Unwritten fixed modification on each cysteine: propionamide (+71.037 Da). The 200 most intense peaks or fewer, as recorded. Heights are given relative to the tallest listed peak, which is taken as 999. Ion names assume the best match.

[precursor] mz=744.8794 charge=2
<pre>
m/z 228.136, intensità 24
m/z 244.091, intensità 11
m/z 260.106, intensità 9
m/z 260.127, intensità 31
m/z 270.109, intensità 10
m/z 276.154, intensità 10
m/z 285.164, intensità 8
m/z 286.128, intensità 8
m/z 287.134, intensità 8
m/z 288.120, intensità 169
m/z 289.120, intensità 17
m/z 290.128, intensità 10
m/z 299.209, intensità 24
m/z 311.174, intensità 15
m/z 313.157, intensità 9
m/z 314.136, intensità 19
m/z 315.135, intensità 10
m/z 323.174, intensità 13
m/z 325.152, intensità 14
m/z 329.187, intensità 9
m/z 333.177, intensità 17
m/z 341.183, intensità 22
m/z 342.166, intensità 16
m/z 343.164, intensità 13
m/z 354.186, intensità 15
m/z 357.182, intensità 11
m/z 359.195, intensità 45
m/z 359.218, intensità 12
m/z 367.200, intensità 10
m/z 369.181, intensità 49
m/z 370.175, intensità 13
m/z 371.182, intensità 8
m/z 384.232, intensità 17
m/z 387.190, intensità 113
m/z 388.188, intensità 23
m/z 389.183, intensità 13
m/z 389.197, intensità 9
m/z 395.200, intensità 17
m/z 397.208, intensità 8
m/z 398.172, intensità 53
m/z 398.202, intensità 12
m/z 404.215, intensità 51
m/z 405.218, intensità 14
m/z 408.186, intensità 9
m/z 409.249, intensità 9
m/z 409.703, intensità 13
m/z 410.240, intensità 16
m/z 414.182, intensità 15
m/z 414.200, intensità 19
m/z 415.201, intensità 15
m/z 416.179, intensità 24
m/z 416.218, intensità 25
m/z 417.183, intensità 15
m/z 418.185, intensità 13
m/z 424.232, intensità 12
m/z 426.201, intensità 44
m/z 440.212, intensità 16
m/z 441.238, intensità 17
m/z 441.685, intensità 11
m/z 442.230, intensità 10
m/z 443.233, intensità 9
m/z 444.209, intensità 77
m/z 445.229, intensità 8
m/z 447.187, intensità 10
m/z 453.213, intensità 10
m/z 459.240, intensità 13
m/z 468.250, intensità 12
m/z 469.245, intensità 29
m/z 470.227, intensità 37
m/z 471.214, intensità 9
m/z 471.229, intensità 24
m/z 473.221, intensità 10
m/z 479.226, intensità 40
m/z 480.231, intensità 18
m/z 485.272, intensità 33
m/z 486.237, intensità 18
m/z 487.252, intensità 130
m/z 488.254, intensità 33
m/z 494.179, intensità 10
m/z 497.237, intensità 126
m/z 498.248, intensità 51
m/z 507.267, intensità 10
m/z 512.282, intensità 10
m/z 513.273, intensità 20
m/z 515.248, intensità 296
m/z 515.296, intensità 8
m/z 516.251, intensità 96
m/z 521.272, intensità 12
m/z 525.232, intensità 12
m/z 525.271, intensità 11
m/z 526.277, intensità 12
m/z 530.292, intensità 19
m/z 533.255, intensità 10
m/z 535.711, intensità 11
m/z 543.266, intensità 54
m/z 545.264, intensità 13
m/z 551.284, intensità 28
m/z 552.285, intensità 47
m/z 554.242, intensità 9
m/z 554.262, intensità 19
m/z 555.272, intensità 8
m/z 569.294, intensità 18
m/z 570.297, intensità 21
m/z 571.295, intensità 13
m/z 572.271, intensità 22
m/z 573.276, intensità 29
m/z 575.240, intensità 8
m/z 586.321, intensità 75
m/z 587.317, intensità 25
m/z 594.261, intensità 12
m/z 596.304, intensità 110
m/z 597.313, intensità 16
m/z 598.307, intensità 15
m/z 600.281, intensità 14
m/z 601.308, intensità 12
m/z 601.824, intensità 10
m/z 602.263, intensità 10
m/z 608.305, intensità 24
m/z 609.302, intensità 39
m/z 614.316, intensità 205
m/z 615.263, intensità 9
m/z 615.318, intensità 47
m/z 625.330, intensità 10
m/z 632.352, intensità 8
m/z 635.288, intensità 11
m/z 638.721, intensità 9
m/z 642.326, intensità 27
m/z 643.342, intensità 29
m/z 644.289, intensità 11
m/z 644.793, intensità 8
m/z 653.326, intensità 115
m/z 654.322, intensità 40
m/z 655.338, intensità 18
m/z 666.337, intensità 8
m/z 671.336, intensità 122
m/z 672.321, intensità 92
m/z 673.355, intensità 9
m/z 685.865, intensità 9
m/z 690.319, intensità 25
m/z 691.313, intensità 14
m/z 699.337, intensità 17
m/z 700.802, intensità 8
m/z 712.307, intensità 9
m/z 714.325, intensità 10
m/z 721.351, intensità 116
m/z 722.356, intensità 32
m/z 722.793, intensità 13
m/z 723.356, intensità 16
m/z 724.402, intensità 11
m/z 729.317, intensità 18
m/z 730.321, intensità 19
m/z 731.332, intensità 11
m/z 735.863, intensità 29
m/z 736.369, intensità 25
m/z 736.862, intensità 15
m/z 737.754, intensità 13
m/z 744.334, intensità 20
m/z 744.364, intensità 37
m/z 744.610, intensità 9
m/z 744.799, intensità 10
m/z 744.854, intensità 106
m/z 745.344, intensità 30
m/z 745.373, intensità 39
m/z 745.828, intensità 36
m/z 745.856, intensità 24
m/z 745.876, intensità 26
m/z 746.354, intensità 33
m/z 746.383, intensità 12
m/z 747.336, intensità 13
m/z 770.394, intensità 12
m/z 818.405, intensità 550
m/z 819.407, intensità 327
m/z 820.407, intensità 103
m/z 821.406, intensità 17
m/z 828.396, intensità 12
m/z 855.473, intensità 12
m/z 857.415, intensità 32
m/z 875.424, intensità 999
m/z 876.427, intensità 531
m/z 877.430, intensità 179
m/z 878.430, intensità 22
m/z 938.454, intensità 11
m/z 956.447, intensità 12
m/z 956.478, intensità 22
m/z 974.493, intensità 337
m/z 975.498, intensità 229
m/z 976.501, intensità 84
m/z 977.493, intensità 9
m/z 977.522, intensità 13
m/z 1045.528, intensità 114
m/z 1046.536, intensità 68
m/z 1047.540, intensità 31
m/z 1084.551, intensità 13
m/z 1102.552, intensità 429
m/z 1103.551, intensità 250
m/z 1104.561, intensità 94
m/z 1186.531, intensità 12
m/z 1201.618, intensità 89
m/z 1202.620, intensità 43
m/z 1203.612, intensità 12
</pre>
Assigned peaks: y2 at 276.154; internal-RQ at 285.164; y3-18 at 387.190; b7-17(2+) at 470.227; b4-18 at 497.237; b4 at 515.248; b4 M+1 at 516.251; y4 at 533.255; b5-18 at 596.304; b5-18 M+1 at 597.313; b9-18(2+) at 598.307; internal-WRQE at 600.281; b5 at 614.316; b5 M+1 at 615.318; y5-18 at 671.336; y5-17 at 672.321; precursor-18(2+) at 735.863; precursor-18(2+) M+1 at 736.369; y6-18 at 857.415; y6 at 875.424; y6 M+1 at 876.427; y6 M+2 at 877.430; y6 M+3 at 878.430; b7 at 956.478; y7 at 974.493; y7 M+1 at 975.498; y7 M+2 at 976.501; b8 at 1084.551
Proposed peptides:
1) QEEKVWRQEEK - likely, 80%
2) none of these - unlikely, 20%
Precursor neutral mass: 1487.744 Da

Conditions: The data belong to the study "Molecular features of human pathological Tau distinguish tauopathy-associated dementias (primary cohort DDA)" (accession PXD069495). The sample analysed here came from Homo sapiens. Proteolysis: trypsin. Note that the instrument was timsTOF Pro.